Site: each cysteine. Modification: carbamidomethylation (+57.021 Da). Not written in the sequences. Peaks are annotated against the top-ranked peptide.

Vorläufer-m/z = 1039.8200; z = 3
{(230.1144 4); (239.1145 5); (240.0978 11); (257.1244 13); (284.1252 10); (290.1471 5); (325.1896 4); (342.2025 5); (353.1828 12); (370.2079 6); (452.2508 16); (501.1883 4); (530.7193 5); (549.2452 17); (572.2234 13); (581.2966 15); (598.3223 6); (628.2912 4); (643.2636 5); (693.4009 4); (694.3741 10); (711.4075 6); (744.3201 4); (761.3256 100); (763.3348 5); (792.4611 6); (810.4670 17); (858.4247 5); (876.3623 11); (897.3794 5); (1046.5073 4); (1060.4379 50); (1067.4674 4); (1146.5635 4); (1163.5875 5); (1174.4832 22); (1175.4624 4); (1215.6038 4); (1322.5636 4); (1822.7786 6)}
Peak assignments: 290.1471: y2 +DR; 549.2452: y4 +CV; 761.3256: y6 +PD; 876.3623: y7 +D; 1060.4379: y9 +PS; 530.7193: y9^2; 1174.4832: y10 +N; 897.3794: y15^2; 257.1244: b2 +QQ; 370.2079: b3 +L; 598.3223: b5 +VE; 711.4075: b6 +L; 810.4670: b7 +V; 239.1145: b2-H2O; 240.0978: b2-NH3; 353.1828: b3-NH3; 452.2508: b4-NH3; 581.2966: b5-NH3; 693.4009: b6-H2O; 694.3741: b6-NH3; 792.4611: b7-H2O; 342.2025: internal LVE
Rank 1: QQLVELVAEQADLEQ(deam)TFNPSDPDCVDR
Confidence: less likely
Next best: QQLVELVAEQADLEQTFNPSDPDCVDR selected as M+1 (less likely); QQLVELVAEQADLEQTFN(deam)PSDPDCVDR (less likely); QQLVELVAEQ(deam)ADLEQTFNPSDPDCVDR (less likely)
From protein: Apoptosis inhibitor 5 (API5, Q9BZZ5)
Location: 211-237
Organism: Homo sapiens

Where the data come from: Sample organism: Homo sapiens. Recorded for this sample: material: colon mucosa biopsy (sigmoid); clinical group: healthy control; method: nanoLC C18, Q Exactive Plus, positive DDA, label-free. The peptides come from proteins digested with trypsin. The method of fragmentation was HCD.